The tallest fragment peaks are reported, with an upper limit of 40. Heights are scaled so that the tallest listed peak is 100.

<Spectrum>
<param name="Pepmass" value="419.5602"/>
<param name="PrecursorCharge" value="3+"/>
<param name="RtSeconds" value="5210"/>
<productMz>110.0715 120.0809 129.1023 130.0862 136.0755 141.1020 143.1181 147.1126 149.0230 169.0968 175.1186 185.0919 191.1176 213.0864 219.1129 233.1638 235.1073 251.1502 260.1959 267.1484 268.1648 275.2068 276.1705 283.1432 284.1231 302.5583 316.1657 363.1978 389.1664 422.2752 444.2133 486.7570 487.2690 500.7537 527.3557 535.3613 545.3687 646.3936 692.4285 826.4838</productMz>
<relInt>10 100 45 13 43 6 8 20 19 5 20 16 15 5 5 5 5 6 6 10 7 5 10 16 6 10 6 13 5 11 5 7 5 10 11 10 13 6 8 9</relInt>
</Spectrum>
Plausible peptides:
1. DPAFYQLFKK | 0.99
Modified residues: none; Explained intensity: 63%; Bond coverage: 7 of 9
Matched peaks:
120.0809	F immonium
129.1023	y1-H2O
130.0862	y1-NH3
136.0755	Y immonium
141.1020	int PA-CO
147.1126	y1
169.0968	int PA
185.0919	a2
191.1176	int AF-CO
213.0864	b2
219.1129	int AF
275.2068	y2
276.1705	int FK
284.1231	b3
316.1657	int PAF
422.2752	y3
535.3613	y4
646.3936	y5-NH3
826.4838	y6

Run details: Derived from Tenebrio molitor. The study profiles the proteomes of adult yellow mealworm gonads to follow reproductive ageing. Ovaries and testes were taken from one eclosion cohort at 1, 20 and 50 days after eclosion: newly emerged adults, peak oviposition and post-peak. Conditions of this sample: material: ovary; time: 1 days post-eclosion. The proteins underwent trypsin digestion. Spectra were acquired by HCD fragmentation; the instrument was Q Exactive HF.